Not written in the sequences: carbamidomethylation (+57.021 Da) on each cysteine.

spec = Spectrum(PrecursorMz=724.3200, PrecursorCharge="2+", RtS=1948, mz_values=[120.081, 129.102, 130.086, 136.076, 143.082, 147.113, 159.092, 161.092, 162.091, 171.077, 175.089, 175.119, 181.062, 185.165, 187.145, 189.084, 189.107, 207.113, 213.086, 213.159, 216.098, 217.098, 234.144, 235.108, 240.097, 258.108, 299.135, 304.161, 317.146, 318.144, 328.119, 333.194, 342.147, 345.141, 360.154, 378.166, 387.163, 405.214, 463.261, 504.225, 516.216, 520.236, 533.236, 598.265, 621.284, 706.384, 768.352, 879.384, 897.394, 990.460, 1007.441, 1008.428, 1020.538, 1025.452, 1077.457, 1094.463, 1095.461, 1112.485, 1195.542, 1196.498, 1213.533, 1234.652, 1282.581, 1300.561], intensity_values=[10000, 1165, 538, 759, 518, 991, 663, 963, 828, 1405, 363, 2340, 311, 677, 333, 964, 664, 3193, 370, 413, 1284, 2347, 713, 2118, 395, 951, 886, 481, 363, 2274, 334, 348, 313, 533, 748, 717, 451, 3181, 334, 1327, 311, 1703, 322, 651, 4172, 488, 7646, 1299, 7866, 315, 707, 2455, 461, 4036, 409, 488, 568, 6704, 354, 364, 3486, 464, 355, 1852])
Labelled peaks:
175.119 → y_1 +R
304.161 → y_2 +E
520.236 → y_4 +DT
621.284 → y_5 +T
768.352 → y_6 +F
897.394 → y_7 +E
1025.452 → y_8 +Q
1112.485 → y_9 +S
1213.533 → y_10 +T
1300.561 → y_11 +S
235.108 → b_2 +FS
879.384 → y_7-H2O
1007.441 → y_8-H2O
1008.428 → y_8-NH3
504.225 → y_8-H2O++
1095.461 → y_9-NH3
1196.498 → y_10-NH3
598.265 → y_10-H2O++
217.098 → b_2-H2O
318.144 → b_3-H2O
533.236 → b_5-H2O
207.113 → a_2
216.098 → SQ internal
240.097 → QE-H2O internal
258.108 → QE internal
299.135 → TSQ-H2O internal
317.146 → TSQ internal
345.141 → SQE internal
360.154 → EFT-H2O internal
378.166 → EFT internal
120.081 → imm(F)
ID: FSTSQEFTDTER
Confidence in the match: 99%
Chemical formula: C61H90N16O25 | Calculated mass: 1446.6263 Da | Mass error: -0.6 ppm | Matched intensity: 78% | Bond coverage: 10 of 11 | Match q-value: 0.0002 | Order not fixed by the main ion series: D9-T10

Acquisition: Sample details: organism: Metallosphaera javensis and Candidatus Micrarchaeota ARM-1; material: whole cells; treatment: co-culture with symbiont ARM-1. Proteolysis: trypsin. Instrument: Orbitrap Exploris 480 (fragmentation by HCD).